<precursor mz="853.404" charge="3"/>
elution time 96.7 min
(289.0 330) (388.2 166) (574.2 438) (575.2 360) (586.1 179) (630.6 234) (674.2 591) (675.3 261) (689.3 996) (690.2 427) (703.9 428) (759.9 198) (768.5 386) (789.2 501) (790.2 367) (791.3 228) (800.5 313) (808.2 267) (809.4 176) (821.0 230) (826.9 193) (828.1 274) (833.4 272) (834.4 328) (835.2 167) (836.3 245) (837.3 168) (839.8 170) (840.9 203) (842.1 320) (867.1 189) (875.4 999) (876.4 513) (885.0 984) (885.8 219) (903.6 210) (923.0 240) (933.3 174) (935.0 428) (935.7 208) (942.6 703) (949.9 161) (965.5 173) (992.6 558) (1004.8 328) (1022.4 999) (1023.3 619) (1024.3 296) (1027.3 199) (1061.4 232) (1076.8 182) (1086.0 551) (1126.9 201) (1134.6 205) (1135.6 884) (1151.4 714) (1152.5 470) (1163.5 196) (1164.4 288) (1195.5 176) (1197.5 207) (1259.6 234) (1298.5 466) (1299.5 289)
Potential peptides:
1) VKEFGIDPQNMFEFWDWVGGR with an M+1 precursor | high, 90%
Mods: none
Theoretical neutral mass: 2556.1896 Da
Share of listed intensity explained: 61%
Bonds covered: 13 of 20
Measured neutral mass: 2557.190 Da (M+1 peak)
Order taken from the database: V1-F4, G5-I6, Q9-M11, G20-R21
Matched peaks: y3 289.0, y4 388.2, y5 574.2, y6 689.3, y7 875.4, y8 1022.4, y9 1151.4, y10 1298.5, y13++ 836.3, y14++ 885.0, y15++ 942.6, y17++ 1027.3, b6 674.2, b7 789.2, b11 1259.6, b11++ 630.6, b12++ 703.9, b13++ 768.5, b14++ 842.1, b15++ 935.0, b16++ 992.6, b19++ 1163.5, y15-H2O++ 933.3, b6 M+1 675.3, y6 M+1 690.2, y7 M+1 876.4, y8 M+1 1023.3, y9 M+1 1152.5, y10 M+1 1299.5

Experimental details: Protein digestion was performed with trypsin. Precursors were fragmented using CID. Fragment tolerance: 0.5 m/z.